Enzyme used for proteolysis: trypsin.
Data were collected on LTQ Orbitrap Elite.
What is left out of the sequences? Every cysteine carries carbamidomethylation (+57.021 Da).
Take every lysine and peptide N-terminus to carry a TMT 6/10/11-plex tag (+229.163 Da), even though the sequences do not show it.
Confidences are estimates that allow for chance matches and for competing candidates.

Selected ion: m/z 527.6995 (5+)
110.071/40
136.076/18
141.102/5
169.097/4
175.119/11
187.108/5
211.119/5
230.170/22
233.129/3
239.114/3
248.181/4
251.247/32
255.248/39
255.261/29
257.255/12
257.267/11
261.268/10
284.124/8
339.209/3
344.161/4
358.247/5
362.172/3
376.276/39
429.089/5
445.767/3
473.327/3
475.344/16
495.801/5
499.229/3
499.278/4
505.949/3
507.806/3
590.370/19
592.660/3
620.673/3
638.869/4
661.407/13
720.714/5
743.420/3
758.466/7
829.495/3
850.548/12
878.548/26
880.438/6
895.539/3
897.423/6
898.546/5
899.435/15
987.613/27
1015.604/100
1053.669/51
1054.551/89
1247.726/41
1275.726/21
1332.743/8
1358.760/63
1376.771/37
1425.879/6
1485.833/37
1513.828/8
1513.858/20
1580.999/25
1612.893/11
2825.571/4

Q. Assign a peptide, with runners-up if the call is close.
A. KGAYHPYTHVYTPADVK
Confidence: confident, 98%
Other contenders: none

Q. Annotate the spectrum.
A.
mz,ion
110.07,imm(H)
136.08,imm(Y)
141.10,int(PA-CO)
169.10,int(PA)
211.12,int(TH-CO)
230.17,cleaved tag
239.11,int(TH)
284.12,int(PAD)
339.21,b(5)+++
344.16,int(PYT-H2O)
358.25,b(3)++
362.17,int(PYT)
376.28,y(1)+
475.34,y(2)+
499.23,int(HPYT)
590.37,y(3)+
592.66,b(11)+++
661.41,y(4)+
720.71,b(15)+++
758.47,y(5)+
878.55,b(4)+
987.61,a(5)+
1015.60,b(5)+
1247.73,a(7)+
1275.73,b(7)+
1358.76,b(8)-H2O+
1376.77,b(8)+
1485.83,a(9)+
1513.83,b(9)+
1612.89,b(10)+

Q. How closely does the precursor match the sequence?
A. The expected m/z is 527.6988, making the error +1.4 ppm.

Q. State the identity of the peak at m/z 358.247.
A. m/z 358.247, ion b(3)++, the first 3 residues (KGA), charge 2+.

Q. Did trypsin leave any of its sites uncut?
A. 1 found, after K1.